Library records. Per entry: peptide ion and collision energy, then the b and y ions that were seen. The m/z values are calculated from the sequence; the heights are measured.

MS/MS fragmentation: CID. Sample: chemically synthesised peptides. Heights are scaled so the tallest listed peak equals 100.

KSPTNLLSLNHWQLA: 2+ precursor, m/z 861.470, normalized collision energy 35
313.1870: 4 = b3
331.1976: 1 = y3
414.2347: 1 = b4
421.2425: 1 = b8²⁺
441.2350: 1 = y7²⁺
477.7846: 1 = b9²⁺
517.2769: 3 = y4
528.2776: 1 = b5
541.2931: 1 = y9²⁺
603.3355: 4 = b11²⁺
641.3617: 4 = b6
654.3358: 6 = y5
705.3804: 7 = y12²⁺
753.9068: 12 = y13²⁺
754.4457: 20 = b7
760.4044: 72 = b13²⁺
768.3787: 11 = y6
797.4229: 8 = y14²⁺
816.9465: 100 = b14²⁺
841.4778: 5 = b8
881.4628: 3 = y7
954.5618: 8 = b9
968.4948: 18 = y8
1068.6047: 6 = b10
1081.5789: 11 = y9
1194.6630: 4 = y10
1205.6637: 15 = b11
1308.7059: 3 = y11
1391.7430: 10 = b12
1409.7535: 1 = y12
1506.8064: 5 = y13
1519.8016: 1 = b13
1593.8384: 2 = y14

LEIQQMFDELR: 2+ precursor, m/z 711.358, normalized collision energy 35
243.1339: 33 = b2
288.2030: 16 = y2
340.1741: 1 = y5²⁺
356.2180: 14 = b3
417.2456: 17 = y3
484.2766: 15 = b4
532.2725: 44 = y4
533.7529: 15 = y8²⁺
590.2950: 94 = y9²⁺
612.3351: 24 = b5
654.8163: 5 = y10²⁺
679.3409: 76 = y5
743.3756: 19 = b6
810.3815: 79 = y6
890.4440: 15 = b7
938.4400: 100 = y7
1005.4710: 11 = b8
1066.4987: 58 = y8
1134.5135: 9 = b9
1179.5826: 41 = y9
1247.5977: 11 = b10
1308.6252: 1 = y10

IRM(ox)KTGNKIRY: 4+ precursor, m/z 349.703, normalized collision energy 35
182.0812: 12 = y1
182.4458: 12 = b4³⁺
209.1176: 8 = b3²⁺
216.1283: 1 = b5³⁺
226.1368: 60 = y3²⁺
235.1355: 1 = b6³⁺
250.8134: 2 = y6³⁺
270.1924: 19 = b2
273.1498: 65 = b7³⁺
273.1650: 65 = b4²⁺
284.4960: 21 = y7³⁺
290.1843: 14 = y4²⁺
315.8481: 10 = b8³⁺
323.6889: 20 = b5²⁺
327.1943: 32 = y8³⁺
352.1996: 1 = b6²⁺
353.5428: 6 = b9³⁺
375.7165: 48 = y6²⁺
376.2061: 41 = y9³⁺
409.2211: 28 = b7²⁺
417.2278: 37 = b3
426.2403: 100 = y7²⁺
428.2398: 60 = y10³⁺
451.2664: 83 = y3
473.2686: 99 = b8²⁺
490.2878: 5 = y8²⁺
545.3228: 25 = b4
563.8055: 1 = y9²⁺
579.3613: 4 = y4
646.3705: 3 = b5
693.4042: 1 = y5
703.3920: 1 = b6
750.4257: 1 = y6
817.4349: 1 = b7
851.4734: 1 = y7
979.5684: 1 = y8

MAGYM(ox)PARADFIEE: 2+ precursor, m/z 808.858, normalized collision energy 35
260.1064: 4 = b3
277.1030: 9 = y2
390.1871: 9 = y3
423.1697: 4 = b4
440.2140: 1 = y7²⁺
447.7017: 1 = b8²⁺
483.2202: 1 = b9²⁺
524.2589: 2 = y9²⁺
537.2555: 5 = y4
540.7337: 3 = b10²⁺
570.2051: 24 = b5
597.7766: 4 = y10²⁺
614.2679: 21 = b11²⁺
652.2825: 5 = y5
667.2578: 3 = b6
670.8099: 28 = b12²⁺
707.8190: 15 = y12²⁺
723.3196: 5 = y6
735.3312: 100 = b13²⁺
738.2949: 11 = b7
743.3376: 6 = y13²⁺
879.4207: 12 = y7
894.3961: 14 = b8
950.4578: 2 = y8
965.4332: 8 = b9
1047.5105: 71 = y9
1080.4601: 17 = b10
1194.5459: 18 = y10
1227.5286: 29 = b11
1340.6125: 69 = b12
1357.6093: 1 = y11
1414.6307: 4 = y12
1469.6552: 2 = b13
1485.6678: 1 = y13

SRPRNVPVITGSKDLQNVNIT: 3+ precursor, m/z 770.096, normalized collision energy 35
233.1496: 2 = y2
244.1404: 2 = b2
249.1508: 2 = b4²⁺
306.1722: 3 = b5²⁺
341.1932: 6 = b3
347.1925: 1 = y3
355.7065: 10 = b6²⁺
404.2328: 2 = b7²⁺
446.2609: 2 = y4
453.7670: 31 = b8²⁺
497.2943: 2 = b4
510.3091: 47 = b9²⁺
560.8329: 21 = b10²⁺
566.3038: 2 = y10²⁺
589.3436: 13 = b11²⁺
594.8146: 1 = y11²⁺
611.3372: 12 = b5
632.8597: 26 = b12²⁺
645.3384: 43 = y12²⁺
696.9072: 17 = b13²⁺
701.8804: 11 = y13²⁺
710.4056: 28 = b6
751.4147: 12 = y14²⁺
754.4206: 69 = b14²⁺
801.4465: 10 = y7
807.4584: 2 = b7
810.9626: 33 = b15²⁺
849.4753: 1 = y16²⁺
874.9919: 71 = b16²⁺
906.4967: 3 = y17²⁺
906.5268: 3 = b8
916.4734: 14 = y8
932.0134: 38 = b17²⁺
981.5476: 100 = b18²⁺
984.5472: 4 = y18²⁺
1019.6109: 2 = b9
1033.0736: 12 = y19²⁺
1038.5691: 35 = b19²⁺
1044.5684: 23 = y9
1095.1111: 6 = b20²⁺
1111.1243: 1 = y20²⁺
1120.6586: 2 = b10
1131.6005: 1 = y10
1177.6801: 1 = b11
1188.6219: 3 = y11
1264.7120: 1 = b12
1289.6696: 3 = y12
1402.7537: 1 = y13
1598.8748: 1 = y15
1697.9432: 1 = y16

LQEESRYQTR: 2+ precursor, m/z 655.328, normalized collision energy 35
242.1499: 17 = b2
276.1666: 6 = y2
362.1985: 2 = y5²⁺
371.1925: 9 = b3
372.1878: 1 = b6²⁺
404.2252: 9 = y3
405.7145: 100 = y6²⁺
470.2358: 70 = y7²⁺
500.2351: 5 = b4
517.7487: 3 = b8²⁺
534.7571: 10 = y8²⁺
567.2885: 44 = y4
568.2725: 14 = b9²⁺
587.2672: 3 = b5
598.7864: 15 = y9²⁺
723.3896: 1 = y5
743.3682: 19 = b6
810.4217: 12 = y6
906.4316: 9 = b7
939.4643: 5 = y7
1034.4901: 25 = b8
1068.5068: 4 = y8
1135.5378: 25 = b9
1196.5654: 1 = y9

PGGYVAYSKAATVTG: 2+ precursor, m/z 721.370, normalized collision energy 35
212.1030: 4 = b3
276.1554: 3 = y3
324.1898: 1 = y7²⁺
375.1663: 45 = b4
377.2031: 7 = y4
448.2402: 5 = y5
449.2375: 2 = y9²⁺
462.2347: 8 = b9²⁺
474.2347: 75 = b5
497.7533: 4 = b10²⁺
519.2773: 5 = y6
533.2719: 12 = b11²⁺
534.2902: 4 = y11²⁺
545.2719: 83 = b6
583.7957: 14 = b12²⁺
615.8219: 13 = y12²⁺
633.3299: 33 = b13²⁺
644.3326: 4 = y13²⁺
647.3723: 26 = y7
683.8537: 54 = b14²⁺
708.3351: 100 = b7
734.4043: 33 = y8
795.3672: 31 = b8
897.4677: 67 = y9
923.4622: 17 = b9
968.5048: 93 = y10
994.4993: 15 = b10
1065.5364: 39 = b11
1067.5731: 34 = y11
1166.5841: 25 = b12
1230.6365: 2 = y12
1265.6525: 22 = b13
1287.6580: 4 = y13
1344.6794: 2 = y14

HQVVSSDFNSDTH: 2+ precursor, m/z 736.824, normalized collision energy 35
257.1244: 15 = y2
266.1248: 33 = b2
365.1932: 19 = b3
372.1514: 6 = y3
377.1799: 1 = b7²⁺
459.1834: 10 = y4
464.2616: 25 = b4
505.1965: 3 = y9²⁺
551.2516: 9 = b10²⁺
551.2936: 9 = b5
573.2263: 5 = y5
604.2650: 1 = y11²⁺
638.3256: 5 = b6
659.2889: 33 = b12²⁺
668.2942: 13 = y12²⁺
720.2947: 35 = y6
753.3526: 24 = b7
835.3217: 15 = y7
900.4210: 5 = b8
922.3537: 28 = y8
1009.3857: 64 = y9
1014.4639: 9 = b9
1101.4960: 5 = b10
1108.4541: 85 = y10
1207.5226: 100 = y11
1216.5229: 41 = b11
1317.5706: 35 = b12
1335.5812: 15 = y12

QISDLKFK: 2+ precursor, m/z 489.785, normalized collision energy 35
147.1128: 3 = y1
242.1499: 19 = b2
268.1837: 1 = y4²⁺
294.1812: 13 = y2
325.6972: 1 = y5²⁺
329.1819: 3 = b3
343.1976: 1 = b6²⁺
369.2133: 8 = y6²⁺
422.2762: 9 = y3
444.2089: 15 = b4
535.3602: 35 = y4
557.2930: 5 = b5
650.3872: 7 = y5
685.3879: 4 = b6
737.4192: 100 = y6
832.4564: 11 = b7
850.5033: 7 = y7

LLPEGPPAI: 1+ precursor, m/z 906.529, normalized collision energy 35
300.1918: 1 = y3
324.2282: 1 = b3
397.2445: 16 = y4
453.2708: 1 = b4
454.2660: 10 = y5
510.2922: 1 = b5
583.3086: 1 = y6
607.3450: 2 = b6
680.3614: 100 = y7
704.3978: 1 = b7
775.4349: 10 = b8
793.4454: 2 = y8

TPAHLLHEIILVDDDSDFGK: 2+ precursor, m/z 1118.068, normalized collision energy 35
351.2027: 8 = y3
407.2037: 3 = b4
466.2296: 1 = y4
520.2878: 6 = b5
553.2617: 21 = y5
563.3244: 3 = b10²⁺
612.2932: 1 = y11²⁺
619.8664: 2 = b11²⁺
633.3719: 8 = b6
668.2886: 19 = y6
669.4006: 4 = b12²⁺
733.3565: 1 = y13²⁺
770.4308: 9 = b7
783.3156: 35 = y7
784.4276: 3 = b14²⁺
801.8859: 1 = y14²⁺
841.9410: 3 = b15²⁺
858.4280: 2 = y15²⁺
885.4570: 4 = b16²⁺
898.3425: 68 = y8
899.4734: 31 = b8
942.9705: 11 = b17²⁺
983.4995: 100 = y17²⁺
997.4109: 38 = y9
1012.5574: 36 = b9
1016.5048: 20 = b18²⁺
1019.0180: 57 = y18²⁺
1045.0155: 13 = b19²⁺
1067.5444: 8 = y19²⁺
1110.4950: 21 = y10
1125.6415: 24 = b10
1223.5790: 36 = y11
1238.7256: 42 = b11
1336.6631: 31 = y12
1337.7939: 64 = b12
1452.8209: 31 = b13
1465.7057: 28 = y13
1567.8479: 24 = b14
1602.7646: 51 = y14
1682.8748: 22 = b15
1715.8486: 39 = y15
1769.9069: 3 = b16
1828.9327: 10 = y16
1884.9338: 19 = b17
1965.9916: 1 = y17

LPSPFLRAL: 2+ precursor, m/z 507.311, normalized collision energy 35
203.1390: 1 = y2
211.1441: 13 = b2
298.1761: 17 = b3
310.2000: 5 = y5²⁺
358.7263: 36 = y6²⁺
359.2401: 36 = y3
395.2289: 1 = b4
402.2423: 37 = y7²⁺
406.2449: 2 = b7²⁺
441.7634: 12 = b8²⁺
450.7687: 100 = y8²⁺
472.3242: 14 = y4
542.2973: 1 = b5
619.3926: 13 = y5
655.3813: 2 = b6
716.4454: 60 = y6
803.4774: 41 = y7
811.4825: 1 = b7
882.5196: 3 = b8
900.5302: 5 = y8

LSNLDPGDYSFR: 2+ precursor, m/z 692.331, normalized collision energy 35
201.1234: 1 = b2
315.1663: 5 = b3
322.1874: 2 = y2
372.6692: 1 = y6²⁺
409.2194: 3 = y3
421.1956: 1 = y7²⁺
428.2504: 9 = b4
478.7090: 1 = y8²⁺
535.2511: 1 = y9²⁺
543.2773: 51 = b5
572.2827: 7 = y4
592.2725: 6 = y10²⁺
635.7886: 3 = y11²⁺
640.3301: 1 = b6
687.3097: 1 = y5
744.3311: 3 = y6
812.3785: 4 = b8
841.3839: 100 = y7
956.4108: 35 = y8
975.4418: 2 = b9
1062.4739: 3 = b10
1069.4949: 4 = y9
1183.5378: 2 = y10
1209.5422: 1 = b11
1270.5698: 1 = y11